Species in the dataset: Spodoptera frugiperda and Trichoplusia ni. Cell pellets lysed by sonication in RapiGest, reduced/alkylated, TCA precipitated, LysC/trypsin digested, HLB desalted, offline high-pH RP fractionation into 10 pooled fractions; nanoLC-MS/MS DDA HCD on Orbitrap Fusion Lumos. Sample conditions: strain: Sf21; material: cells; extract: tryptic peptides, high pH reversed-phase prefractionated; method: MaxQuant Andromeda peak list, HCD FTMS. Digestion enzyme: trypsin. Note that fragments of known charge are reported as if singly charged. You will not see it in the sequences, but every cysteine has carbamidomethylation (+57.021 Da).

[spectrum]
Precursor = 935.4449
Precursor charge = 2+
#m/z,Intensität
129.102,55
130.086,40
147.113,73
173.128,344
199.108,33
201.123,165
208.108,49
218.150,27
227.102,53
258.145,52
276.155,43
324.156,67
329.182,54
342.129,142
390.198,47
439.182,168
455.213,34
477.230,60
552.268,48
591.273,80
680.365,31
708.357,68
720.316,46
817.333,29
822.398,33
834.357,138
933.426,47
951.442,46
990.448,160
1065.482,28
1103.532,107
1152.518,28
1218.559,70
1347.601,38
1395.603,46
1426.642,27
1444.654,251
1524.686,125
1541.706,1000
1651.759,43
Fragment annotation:
147.113  y1
276.155  y2
390.198  y3
477.230  y4
591.273  y5
720.316  y6
834.357  y7
933.426  y8
990.448  y9
1103.532  y10
552.268  y10^2
1218.559  y11
1347.601  y12
1444.654  y13
1541.706  y14
201.123  b2
329.182  b3
129.102  y1-H2O
130.086  y1-NH3
258.145  y2-H2O
817.333  y7-NH3
1426.642  y13-H2O
1524.686  y14-NH3
1651.759  y15-H2O
173.128  a2
199.108  int PE-CO
227.102  int PE
324.156  int PPE
342.129  int PED
439.182  int PPED
455.213  int PEDL
Best hit: SLQPPEDLGVNENSNEK
Assignment confidence: 99%
Modifications: none | Monoisotopic mass: 1868.8752 Da | Precursor mass error: +0.0 ppm | Intensity explained: 91% | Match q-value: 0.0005 | From protein: SFRICE026222.2 (SFRICE026222.2, A0A2H1VS75) | Order not shown by the fragments: S1-L2